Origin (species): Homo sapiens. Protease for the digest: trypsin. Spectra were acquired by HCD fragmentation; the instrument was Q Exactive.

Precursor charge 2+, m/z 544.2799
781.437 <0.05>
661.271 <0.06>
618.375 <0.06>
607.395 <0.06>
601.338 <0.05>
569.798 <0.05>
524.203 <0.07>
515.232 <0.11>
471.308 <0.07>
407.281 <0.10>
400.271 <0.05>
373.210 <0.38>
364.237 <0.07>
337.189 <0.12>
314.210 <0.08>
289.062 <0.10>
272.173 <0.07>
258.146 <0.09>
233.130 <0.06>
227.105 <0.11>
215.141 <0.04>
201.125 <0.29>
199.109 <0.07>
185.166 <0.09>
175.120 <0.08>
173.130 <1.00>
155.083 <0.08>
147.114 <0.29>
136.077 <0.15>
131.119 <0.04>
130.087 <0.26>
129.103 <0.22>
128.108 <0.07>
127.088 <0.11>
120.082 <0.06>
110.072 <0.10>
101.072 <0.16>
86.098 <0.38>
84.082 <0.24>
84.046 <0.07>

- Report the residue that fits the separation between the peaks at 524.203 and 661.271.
  They sit 137.068 apart, and that matches histidine (H) (residue mass 137.059).

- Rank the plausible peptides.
  TVLIHC[Trioxidation]PEK
P(correct): 0.90
Competing matches: none

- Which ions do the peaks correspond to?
  84.046 E-H2O immonium | 84.082 K-NH3 immonium | 86.098 L/I immonium | 110.072 H immonium | 129.103 y1-H2O | 130.087 y1-NH3 | 147.114 y1 | 173.130 a2 | 199.109 internal PE-CO | 201.125 b2 | 227.105 internal PE | 258.146 y2-H2O | 289.062 internal HC[Trioxidation] | 314.210 b3 | 364.237 internal LIH | 373.210 y3 | 515.232 internal LIHC[Trioxidation] | 524.203 y4 | 661.271 y5